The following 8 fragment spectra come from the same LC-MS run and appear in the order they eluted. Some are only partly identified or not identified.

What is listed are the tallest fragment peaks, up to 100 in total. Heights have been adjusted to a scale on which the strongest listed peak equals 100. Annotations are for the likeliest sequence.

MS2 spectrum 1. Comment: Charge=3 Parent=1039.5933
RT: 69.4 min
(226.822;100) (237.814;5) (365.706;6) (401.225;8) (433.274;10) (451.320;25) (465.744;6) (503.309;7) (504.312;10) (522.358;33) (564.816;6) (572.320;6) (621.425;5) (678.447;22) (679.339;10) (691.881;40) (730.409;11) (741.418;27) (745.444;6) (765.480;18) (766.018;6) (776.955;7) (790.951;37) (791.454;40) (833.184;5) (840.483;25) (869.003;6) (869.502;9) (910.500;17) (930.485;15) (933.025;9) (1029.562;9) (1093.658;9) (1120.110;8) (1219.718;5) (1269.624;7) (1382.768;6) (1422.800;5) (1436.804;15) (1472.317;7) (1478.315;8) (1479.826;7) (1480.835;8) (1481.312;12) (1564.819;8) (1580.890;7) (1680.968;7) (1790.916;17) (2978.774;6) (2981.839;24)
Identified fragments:
mz,ion
451.320,y1 +K(tmtpro)
522.358,y2 +A
621.425,y3 +V
678.447,y4 +G
765.480,y5 +S
1093.658,y9
1436.804,y14
433.274,b1 +(tmtpro)-Q
679.339,b3 +MD
1382.768,b7
691.881,b7++
741.418,b8++ +V
1580.890,b9 +V
790.951,b9++
840.483,b10++ +V
869.003,b11++ +G
933.025,b13++ +GA
791.454,b9++ isotope
869.502,b11++ isotope
Peptide call: (tmtpro)-QMDGK(tmtpro)VDVVVGGAGTGGTLSGVAK(tmtpro) as its M+1 isotope
ID confidence: 0.99

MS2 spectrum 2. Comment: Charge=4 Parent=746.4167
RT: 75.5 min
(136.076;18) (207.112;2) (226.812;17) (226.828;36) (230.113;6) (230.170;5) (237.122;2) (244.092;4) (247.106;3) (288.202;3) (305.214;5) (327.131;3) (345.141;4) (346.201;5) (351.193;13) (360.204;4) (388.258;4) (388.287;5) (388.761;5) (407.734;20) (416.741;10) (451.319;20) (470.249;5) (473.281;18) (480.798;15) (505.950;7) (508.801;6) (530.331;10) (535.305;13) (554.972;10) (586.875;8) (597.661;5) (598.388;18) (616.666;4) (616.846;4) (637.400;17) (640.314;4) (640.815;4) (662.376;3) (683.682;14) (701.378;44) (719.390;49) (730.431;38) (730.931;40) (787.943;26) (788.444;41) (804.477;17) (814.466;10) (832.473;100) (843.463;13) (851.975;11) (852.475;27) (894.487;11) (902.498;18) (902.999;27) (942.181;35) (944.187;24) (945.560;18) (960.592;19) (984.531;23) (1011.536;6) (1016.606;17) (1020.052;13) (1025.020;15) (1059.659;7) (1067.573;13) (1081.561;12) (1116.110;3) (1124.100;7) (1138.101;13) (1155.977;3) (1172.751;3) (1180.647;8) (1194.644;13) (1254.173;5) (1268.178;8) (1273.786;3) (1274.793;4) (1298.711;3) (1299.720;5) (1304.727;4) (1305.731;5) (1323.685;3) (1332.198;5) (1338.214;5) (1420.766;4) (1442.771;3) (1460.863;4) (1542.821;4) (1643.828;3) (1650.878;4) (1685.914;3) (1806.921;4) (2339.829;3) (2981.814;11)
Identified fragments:
mz,ion
226.828,y3+++ +AK(tmtpro)R
388.258,y4++ +P
960.592,y6 +GQ
480.798,y6++
1059.659,y7 +V
530.331,y7++
1172.751,y8 +L
586.875,y8++
1273.786,y9 +T
637.400,y9++
730.431,y11++ +GE
787.943,y12++ +D
851.975,y13++ +Q
902.498,y14++ +T
535.305,b2 +(tmtpro)-T(fo)T
719.390,b4 +PS
832.473,b5 +I
945.560,b6 +I
1016.606,b7 +A
1685.914,y13-NH3
843.463,y13-NH3++
1067.573,y17-NH3++
701.378,b4-H2O
814.466,b5-H2O
804.477,a5
230.113,int TQ
244.092,int QD
327.131,int TQD-H2O
345.141,int TQD
136.076,imm Y
305.214,cleaved tag
730.931,y11++ isotope
788.444,y12++ isotope
902.999,y14++ isotope
1274.793,y9 isotope
Peptide call: (tmtpro)-T(fo)TPSIIAYTQDGETLVGQPAK(tmtpro)R
ID confidence: 0.45
Next best: (tmtpro)-TT(fo)PSIIAYTQDGETLVGQPAK(tmtpro)R (0.45)
Too few site-determining ions to place the modification firmly.

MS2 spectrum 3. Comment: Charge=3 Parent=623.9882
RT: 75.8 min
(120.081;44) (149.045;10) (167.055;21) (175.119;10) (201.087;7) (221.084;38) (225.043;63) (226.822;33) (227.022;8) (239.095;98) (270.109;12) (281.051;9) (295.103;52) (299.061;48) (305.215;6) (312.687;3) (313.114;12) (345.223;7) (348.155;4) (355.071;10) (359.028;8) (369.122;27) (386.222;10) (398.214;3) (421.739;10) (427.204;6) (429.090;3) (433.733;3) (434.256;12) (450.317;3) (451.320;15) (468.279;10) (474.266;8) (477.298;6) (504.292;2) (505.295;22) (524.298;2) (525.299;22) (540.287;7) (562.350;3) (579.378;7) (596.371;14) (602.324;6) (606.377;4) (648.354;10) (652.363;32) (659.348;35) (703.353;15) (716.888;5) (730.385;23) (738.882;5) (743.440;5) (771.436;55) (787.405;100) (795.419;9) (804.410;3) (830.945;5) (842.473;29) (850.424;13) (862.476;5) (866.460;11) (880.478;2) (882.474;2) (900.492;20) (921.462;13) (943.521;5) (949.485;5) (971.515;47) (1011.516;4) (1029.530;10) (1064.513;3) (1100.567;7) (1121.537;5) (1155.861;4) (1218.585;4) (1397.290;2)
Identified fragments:
mz,ion
175.119,y1 +R
427.204,y3 +HS(fo)
540.287,y4 +L
703.353,y5 +Y
850.424,y6 +F
949.485,y7 +V
1064.513,y8 +D
1121.537,y9 +G
1218.585,y10 +P
434.256,b1 +(tmtpro)-E
505.295,b2 +A
652.363,b3 +F
921.462,b6 +PGD
477.298,a2
120.081,imm F
305.215,cleaved tag
Peptide call: (tmtpro)-EAFPGDVFYLHS(fo)R
ID confidence: 0.90

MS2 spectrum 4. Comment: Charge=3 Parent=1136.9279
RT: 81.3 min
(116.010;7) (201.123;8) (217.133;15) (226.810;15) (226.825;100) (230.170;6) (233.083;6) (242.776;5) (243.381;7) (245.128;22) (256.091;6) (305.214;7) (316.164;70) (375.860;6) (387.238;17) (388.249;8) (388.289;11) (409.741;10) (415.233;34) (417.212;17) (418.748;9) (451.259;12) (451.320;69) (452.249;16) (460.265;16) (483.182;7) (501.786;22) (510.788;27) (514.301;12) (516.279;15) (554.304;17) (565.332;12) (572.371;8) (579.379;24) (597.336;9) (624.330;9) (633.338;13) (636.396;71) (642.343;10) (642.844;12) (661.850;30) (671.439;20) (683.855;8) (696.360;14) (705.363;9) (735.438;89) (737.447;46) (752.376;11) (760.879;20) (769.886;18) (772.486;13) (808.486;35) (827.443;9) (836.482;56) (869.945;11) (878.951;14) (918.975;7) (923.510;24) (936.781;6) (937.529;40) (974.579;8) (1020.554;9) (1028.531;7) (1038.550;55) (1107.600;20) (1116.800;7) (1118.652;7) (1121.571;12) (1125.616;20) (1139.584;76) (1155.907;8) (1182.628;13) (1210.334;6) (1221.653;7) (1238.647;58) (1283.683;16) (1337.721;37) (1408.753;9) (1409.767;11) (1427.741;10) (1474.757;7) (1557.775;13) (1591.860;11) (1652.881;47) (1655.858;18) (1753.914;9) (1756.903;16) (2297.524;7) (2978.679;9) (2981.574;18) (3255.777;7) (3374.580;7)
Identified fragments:
mz,ion
451.320,y1 +K(tmtpro)
579.379,y2 +Q
636.396,y3 +G
737.447,y4 +T
808.486,y5 +A
923.510,y6 +D
1038.550,y7 +D
1139.584,y8 +T
1238.647,y9 +V
1337.721,y10 +V
1408.753,y11 +A
1652.881,y13 +PF
1753.914,y14 +T
452.249,b1 +(tmtpro)-M(ox)
565.332,b2 +I
735.438,b4 +AV
836.482,b5 +T
937.529,b6 +T
1125.616,b8 +TS
1182.628,b9 +G
1283.683,b10 +T
1427.741,b12 +GS
1655.858,b14 +EV
1756.903,b15 +T
1121.571,y8-H2O
696.360,y11-NH3++
572.371,b3-CH4SO
671.439,b4-CH4SO
772.486,b5-CH4SO
974.579,b7-CH4SO
1020.554,b7-H2O
1107.600,b8-H2O
201.123,int VT
217.133,int PF-CO
245.128,int PF
316.164,int PFA
415.233,int PFAV
417.212,int TPFA
514.301,int PFAVV
305.214,cleaved tag
1409.767,y11 isotope
Peptide call: (tmtpro)-M(ox)IAVTTTSGTGSEVTPFAVVTDDATGQK(tmtpro)
ID confidence: 0.60
Next best: (tmtpro)-M(ox)VAITTTSGTGSEVTPFAVVTDDATGQK(tmtpro) (0.40)
Different peptides fit this precursor.

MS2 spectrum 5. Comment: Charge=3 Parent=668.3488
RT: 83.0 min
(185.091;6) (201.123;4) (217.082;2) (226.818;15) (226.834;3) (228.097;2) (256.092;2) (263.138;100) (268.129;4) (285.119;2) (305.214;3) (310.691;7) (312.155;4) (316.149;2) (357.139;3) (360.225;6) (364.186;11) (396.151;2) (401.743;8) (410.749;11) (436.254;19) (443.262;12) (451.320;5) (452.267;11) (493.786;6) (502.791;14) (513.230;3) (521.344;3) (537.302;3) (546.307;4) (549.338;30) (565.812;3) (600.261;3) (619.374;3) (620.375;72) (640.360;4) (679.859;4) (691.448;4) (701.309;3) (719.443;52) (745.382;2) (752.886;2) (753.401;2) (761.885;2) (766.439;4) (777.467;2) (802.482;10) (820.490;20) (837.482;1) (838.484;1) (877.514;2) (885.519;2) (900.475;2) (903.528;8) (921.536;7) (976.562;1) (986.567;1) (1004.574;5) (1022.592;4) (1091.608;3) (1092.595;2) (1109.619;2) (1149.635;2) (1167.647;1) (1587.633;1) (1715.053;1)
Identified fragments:
mz,ion
263.138,y2 +PF
364.186,y3 +T
436.254,b1 +(tmtpro)-M
549.338,b2 +I
620.375,b3 +A
719.443,b4 +V
820.490,b5 +T
921.536,b6 +T
1022.592,b7 +T
1109.619,b8 +S
802.482,b5-H2O
903.528,b6-H2O
1004.574,b7-H2O
1091.608,b8-H2O
521.344,a2
691.448,a4
201.123,int VT
217.082,int SE
316.149,int SEV
305.214,cleaved tag
Peptide call: (tmtpro)-MIAVTTTSGTGSEVTPF
ID confidence: 0.99

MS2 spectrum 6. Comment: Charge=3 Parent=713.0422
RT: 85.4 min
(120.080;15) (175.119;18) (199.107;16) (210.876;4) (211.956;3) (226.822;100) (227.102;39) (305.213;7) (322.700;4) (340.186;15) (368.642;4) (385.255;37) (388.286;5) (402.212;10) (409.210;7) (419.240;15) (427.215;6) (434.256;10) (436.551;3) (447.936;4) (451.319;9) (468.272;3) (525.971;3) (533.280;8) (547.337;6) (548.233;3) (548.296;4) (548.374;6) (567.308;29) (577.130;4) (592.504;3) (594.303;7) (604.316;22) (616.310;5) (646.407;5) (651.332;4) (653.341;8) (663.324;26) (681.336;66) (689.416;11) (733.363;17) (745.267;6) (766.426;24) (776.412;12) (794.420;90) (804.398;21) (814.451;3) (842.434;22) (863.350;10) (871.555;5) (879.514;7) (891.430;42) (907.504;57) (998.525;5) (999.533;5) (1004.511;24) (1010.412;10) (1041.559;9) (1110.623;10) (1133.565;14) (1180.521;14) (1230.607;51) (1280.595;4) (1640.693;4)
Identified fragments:
mz,ion
175.119,y1 +R
419.240,y3 +PF
533.280,y4 +N
604.316,y5 +A
733.363,y6 +E
804.398,y7 +A
891.430,y8 +S
1004.511,y9 +L
1133.565,y10 +E
1230.607,y11 +P
594.303,b3 +(tmtpro)-S(fo)SS
681.336,b4 +S
794.420,b5 +L
907.504,b6 +L
402.212,y3-NH3
663.324,b4-H2O
776.412,b5-H2O
653.341,a4
766.426,a5
879.514,a6
199.107,int PE-CO
227.102,int PE
340.186,int LPE
427.215,int PELS
120.080,imm F
305.213,cleaved tag
Peptide call: (tmtpro)-S(fo)SSSLLPELSAEANPFR
ID confidence: 0.25
Next best: (tmtpro)-SS(fo)SSLLPELSAEANPFR (0.25); (tmtpro)-SSS(fo)SLLPELSAEANPFR (0.25); (tmtpro)-SSSS(fo)LLPELSAEANPFR (0.10)
Too few site-determining ions to place the modification firmly.

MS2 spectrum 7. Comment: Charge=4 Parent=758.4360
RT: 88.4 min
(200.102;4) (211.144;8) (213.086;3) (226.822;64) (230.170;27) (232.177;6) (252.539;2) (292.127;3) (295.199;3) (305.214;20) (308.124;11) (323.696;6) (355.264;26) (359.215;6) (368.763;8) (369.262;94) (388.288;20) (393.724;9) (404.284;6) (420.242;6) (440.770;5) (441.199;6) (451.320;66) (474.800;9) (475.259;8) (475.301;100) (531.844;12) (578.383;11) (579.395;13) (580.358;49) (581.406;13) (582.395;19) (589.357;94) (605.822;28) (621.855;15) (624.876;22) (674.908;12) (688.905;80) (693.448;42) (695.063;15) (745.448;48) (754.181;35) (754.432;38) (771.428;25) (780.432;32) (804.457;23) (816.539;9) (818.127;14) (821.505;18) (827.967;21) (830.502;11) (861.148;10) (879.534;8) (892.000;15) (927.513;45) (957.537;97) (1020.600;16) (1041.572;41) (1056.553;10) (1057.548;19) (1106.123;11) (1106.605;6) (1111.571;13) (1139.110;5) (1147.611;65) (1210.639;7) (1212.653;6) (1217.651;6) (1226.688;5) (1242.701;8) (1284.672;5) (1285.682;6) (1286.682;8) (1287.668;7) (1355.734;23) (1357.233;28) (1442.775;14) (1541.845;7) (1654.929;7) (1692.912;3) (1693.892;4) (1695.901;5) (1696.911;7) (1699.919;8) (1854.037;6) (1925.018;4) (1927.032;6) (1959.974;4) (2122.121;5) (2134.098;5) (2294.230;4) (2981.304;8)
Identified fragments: no ion series assigned
Peptide call: unknown

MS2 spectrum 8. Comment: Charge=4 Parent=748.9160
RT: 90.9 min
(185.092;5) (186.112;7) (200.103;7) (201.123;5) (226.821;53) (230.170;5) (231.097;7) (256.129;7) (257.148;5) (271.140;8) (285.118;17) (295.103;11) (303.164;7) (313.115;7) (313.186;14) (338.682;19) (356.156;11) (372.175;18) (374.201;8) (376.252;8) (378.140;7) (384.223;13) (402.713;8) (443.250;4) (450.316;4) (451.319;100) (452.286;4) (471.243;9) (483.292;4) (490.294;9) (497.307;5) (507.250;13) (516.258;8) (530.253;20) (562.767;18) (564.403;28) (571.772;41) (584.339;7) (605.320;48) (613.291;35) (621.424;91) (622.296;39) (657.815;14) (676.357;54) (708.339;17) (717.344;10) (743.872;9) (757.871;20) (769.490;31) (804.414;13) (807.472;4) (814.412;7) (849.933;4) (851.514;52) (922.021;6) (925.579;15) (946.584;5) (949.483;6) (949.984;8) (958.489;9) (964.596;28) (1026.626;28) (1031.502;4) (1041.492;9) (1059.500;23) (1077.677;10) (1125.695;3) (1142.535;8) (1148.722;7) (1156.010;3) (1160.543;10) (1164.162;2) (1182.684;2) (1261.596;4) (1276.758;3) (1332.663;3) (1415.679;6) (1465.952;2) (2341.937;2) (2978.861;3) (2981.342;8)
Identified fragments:
mz,ion
451.319,y1 +K(tmtpro)
564.403,y2 +L
621.424,y3 +G
851.514,y5 +TE
964.596,y6 +I
1077.677,y7 +I
1148.722,y8 +A
376.252,b1 +(tmtpro)-A
490.294,b2 +N
605.320,b3 +D
676.357,b4 +A
804.414,b6 +AG
1059.500,b9 +D(-h2o)GT
1160.543,b10 +T
1261.596,b11 +T
946.584,y6-H2O
1041.492,b9-H2O
1142.535,b10-H2O
1415.679,b13-H2O
1031.502,a9
200.103,int AQ
201.123,int TV
231.097,int TE
271.140,int AQA
313.115,int GD(-h2o)GT
313.186,int LAQ
384.223,int LAQA
Peptide call: (tmtpro)-ANDAAGD(-h2o)GTTTATVLAQAIITEGLK(tmtpro)
ID confidence: 0.45
Next best: (tmtpro)-ANDAAGDGT(-h2o)TTATVLAQAIITEGLK(tmtpro) (0.45)
Too few site-determining ions to place the modification firmly.

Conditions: Peptides were produced with trypsin as the protease. The instrument in this experiment was Orbitrap Fusion Lumos.